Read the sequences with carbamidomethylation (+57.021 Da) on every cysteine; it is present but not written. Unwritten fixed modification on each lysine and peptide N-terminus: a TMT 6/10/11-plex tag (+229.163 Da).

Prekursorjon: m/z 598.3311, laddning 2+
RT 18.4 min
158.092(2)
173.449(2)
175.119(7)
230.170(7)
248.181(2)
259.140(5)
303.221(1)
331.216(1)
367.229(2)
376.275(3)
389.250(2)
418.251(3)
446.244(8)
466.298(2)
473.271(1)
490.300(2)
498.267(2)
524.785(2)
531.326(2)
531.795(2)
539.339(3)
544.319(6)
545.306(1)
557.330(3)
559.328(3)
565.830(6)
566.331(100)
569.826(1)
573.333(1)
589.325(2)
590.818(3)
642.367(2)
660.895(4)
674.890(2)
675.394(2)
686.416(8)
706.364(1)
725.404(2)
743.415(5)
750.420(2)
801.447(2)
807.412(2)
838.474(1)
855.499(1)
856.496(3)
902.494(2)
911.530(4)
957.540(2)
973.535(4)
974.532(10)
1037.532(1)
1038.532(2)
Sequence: TDLM[Oxidation]TITR, secure
Elemental formula: C47[13C]4H91N12[15N]O17S; Calculated monoisotopic mass: 1194.6481 Da; Error: -0.4 ppm; Bond coverage: 6 of 7
Marked peaks:
y1-NH3+	158.09
y1+	175.12
tag ion	230.17
y2-NH3+	259.14
a1+	303.22
b1+	331.22
y3+	389.25
a2+	418.25
b2+	446.24
y4-NH3+	473.27
y4+	490.30
b3+	559.33
precursor-CH4SO++	566.33
y5-CH4SO+	573.33
precursor-H2O++	589.33
b4-CH4SO+	642.37
y6-CH4SO+	686.42
b4+	706.36
b5-CH4SO+	743.42
y6+	750.42
y7-CH4SO+	801.45
b5+	807.41
b6-CH4SO+	856.50
b7-CH4SO+	957.54

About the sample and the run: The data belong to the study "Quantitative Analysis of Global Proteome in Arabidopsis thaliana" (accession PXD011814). Taxonomy: Arabidopsis thaliana. Recorded for this sample: material: seedling. Digest: trypsin. The peptide ions were fragmented by HCD; the mass spectrometer was Q Exactive.